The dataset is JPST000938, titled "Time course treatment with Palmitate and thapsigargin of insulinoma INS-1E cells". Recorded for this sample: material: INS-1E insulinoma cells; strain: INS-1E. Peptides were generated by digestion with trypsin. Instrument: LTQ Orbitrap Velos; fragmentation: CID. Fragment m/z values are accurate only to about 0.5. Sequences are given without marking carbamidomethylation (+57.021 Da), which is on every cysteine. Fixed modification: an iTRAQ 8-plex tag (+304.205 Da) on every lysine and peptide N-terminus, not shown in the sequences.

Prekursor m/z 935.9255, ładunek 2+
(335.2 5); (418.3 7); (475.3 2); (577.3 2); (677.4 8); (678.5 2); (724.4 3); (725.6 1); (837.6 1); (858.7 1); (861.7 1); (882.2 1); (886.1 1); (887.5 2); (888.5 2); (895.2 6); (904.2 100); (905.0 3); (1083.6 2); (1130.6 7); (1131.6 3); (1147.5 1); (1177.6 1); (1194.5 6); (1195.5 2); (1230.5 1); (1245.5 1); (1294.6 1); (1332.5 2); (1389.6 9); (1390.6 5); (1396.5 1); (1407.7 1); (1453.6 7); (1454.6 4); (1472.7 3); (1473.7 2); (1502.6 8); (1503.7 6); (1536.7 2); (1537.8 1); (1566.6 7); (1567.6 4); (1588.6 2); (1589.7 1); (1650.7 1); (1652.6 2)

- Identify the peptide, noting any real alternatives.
  1. LGSDCM[Oxidation]YFLECR [0.99]

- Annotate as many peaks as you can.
  335.2 y2 | 577.3 y4 | 724.4 y5 | 887.5 y6 | 1194.5 y8 | 1453.6 y11 | 418.3 b1 | 475.3 b2 | 677.4 b4 | 1147.5 b7 | 1294.6 b8 | 1407.7 b9 | 1536.7 b10 | 1130.6 b7-NH3 | 1389.6 b9-H2O | 678.5 b4 isotope | 725.6 y5 isotope | 1131.6 b7-NH3 isotope | 1195.5 y8 isotope | 1390.6 b9-H2O isotope | 1454.6 y11 isotope | 1537.8 b10 isotope

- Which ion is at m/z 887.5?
  The ion observed at m/z 887.5 is y6. It represents the last 6 residues (YFLECR), charge 1+.

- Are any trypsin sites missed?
  None.

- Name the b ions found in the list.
  b1, b2, b4, b7, b8, b9 and b10.